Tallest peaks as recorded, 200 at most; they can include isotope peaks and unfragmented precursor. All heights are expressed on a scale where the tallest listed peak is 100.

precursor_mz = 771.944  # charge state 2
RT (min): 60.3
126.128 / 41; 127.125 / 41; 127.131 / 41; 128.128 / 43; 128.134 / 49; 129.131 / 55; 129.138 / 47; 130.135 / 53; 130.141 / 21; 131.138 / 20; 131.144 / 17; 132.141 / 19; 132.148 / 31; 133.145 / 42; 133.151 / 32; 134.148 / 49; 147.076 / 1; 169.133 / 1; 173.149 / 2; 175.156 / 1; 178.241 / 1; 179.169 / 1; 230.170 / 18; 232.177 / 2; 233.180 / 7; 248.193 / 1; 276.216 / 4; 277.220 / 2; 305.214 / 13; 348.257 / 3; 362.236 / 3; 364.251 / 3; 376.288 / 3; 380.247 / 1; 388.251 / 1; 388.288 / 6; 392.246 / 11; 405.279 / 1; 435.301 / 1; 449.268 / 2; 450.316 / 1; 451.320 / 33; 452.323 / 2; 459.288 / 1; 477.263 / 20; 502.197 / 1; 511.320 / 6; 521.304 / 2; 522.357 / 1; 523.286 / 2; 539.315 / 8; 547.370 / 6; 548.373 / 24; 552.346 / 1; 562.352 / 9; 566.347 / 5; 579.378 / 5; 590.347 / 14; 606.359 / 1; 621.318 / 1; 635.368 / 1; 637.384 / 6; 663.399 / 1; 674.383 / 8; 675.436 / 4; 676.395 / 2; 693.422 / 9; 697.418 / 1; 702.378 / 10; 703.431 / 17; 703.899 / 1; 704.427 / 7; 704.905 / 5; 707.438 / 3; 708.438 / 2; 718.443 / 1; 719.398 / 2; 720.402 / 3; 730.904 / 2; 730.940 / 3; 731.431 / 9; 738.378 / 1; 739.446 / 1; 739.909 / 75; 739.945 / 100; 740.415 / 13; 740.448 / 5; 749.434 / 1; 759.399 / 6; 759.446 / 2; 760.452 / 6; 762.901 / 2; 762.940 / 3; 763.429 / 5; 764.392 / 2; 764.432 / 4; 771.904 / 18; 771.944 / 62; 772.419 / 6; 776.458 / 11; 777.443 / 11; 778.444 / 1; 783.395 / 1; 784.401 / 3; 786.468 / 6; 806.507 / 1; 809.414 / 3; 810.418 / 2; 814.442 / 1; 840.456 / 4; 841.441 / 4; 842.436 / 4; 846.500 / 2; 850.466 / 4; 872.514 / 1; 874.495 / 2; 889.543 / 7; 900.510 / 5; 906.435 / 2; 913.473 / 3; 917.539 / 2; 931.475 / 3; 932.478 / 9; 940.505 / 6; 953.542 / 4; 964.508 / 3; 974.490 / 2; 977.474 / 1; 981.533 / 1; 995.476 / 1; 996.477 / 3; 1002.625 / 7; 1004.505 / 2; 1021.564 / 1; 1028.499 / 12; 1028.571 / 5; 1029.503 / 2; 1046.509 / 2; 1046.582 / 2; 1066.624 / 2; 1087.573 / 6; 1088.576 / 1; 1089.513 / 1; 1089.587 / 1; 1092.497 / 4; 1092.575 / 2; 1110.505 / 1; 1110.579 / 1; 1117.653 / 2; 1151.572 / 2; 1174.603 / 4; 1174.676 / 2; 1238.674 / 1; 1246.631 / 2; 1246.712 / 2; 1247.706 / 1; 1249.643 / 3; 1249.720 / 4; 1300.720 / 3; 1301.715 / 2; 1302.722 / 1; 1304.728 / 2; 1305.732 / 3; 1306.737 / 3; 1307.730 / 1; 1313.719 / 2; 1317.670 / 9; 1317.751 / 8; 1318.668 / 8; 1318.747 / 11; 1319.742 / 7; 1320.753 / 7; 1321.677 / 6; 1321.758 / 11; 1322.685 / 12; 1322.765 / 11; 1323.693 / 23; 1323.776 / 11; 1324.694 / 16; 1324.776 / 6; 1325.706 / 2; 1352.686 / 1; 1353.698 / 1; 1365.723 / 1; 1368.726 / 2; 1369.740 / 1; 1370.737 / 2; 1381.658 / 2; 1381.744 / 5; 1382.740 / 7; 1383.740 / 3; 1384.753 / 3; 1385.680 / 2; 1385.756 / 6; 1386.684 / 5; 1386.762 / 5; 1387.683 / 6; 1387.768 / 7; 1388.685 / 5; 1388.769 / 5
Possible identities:
  (tmtpro)-GDILM(ox)NQK(tmtpro), probability 99%
Modified residues: a TMTpro tag on the N-terminus, oxidation on M5 and a TMTpro tag on K8 | Monoisotopic mass: 1541.8733 Da | Explained intensity: 58% | Backbone bonds with an ion: 7 of 7 | Protein's organism: Homo sapiens | Observed mass: 1541.873 Da | Order not fixed by the main ion series: none
Assigned peaks: 126.128: tag reporter; 127.125: tag reporter; 127.131: tag reporter; 128.128: tag reporter; 128.134: tag reporter; 129.131: tag reporter; 129.138: tag reporter; 130.135: tag reporter; 130.141: tag reporter; 131.138: tag reporter; 131.144: tag reporter; 132.141: tag reporter; 132.148: tag reporter; 133.145: tag reporter; 133.151: tag reporter; 134.148: tag reporter; 305.214: intact tag; 362.236: b1; 449.268: a2; 451.320: y1; 452.323: y1 isotope; 477.263: b2; 562.352: a3; 579.378: y2; 590.347: b3; 675.436: a4; 676.395: y3-NH3; 693.422: y3; 703.431: b4; 739.945: parent-CH4SO(2+); 740.448: parent-CH4SO(2+) isotope; 762.940: parent-H2O(2+); 763.429: parent-NH3(2+); 771.944: parent(2+); 776.458: y4-CH4SO; 786.468: b5-CH4SO; 840.456: y4; 850.466: b5; 889.543: y5-CH4SO; 900.510: b6-CH4SO; 953.542: y5; 964.508: b6; 1002.625: y6-CH4SO; 1028.571: b7-CH4SO; 1066.624: y6; 1092.575: b7; 1117.653: y7-CH4SO

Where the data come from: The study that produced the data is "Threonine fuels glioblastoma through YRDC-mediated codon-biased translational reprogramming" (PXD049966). Derived from Homo sapiens. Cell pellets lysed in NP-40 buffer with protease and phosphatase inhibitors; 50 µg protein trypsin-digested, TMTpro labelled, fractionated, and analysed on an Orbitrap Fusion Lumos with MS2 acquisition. Protease for the digest: trypsin. The instrument was Orbitrap Fusion Lumos, and the fragmentation method was HCD.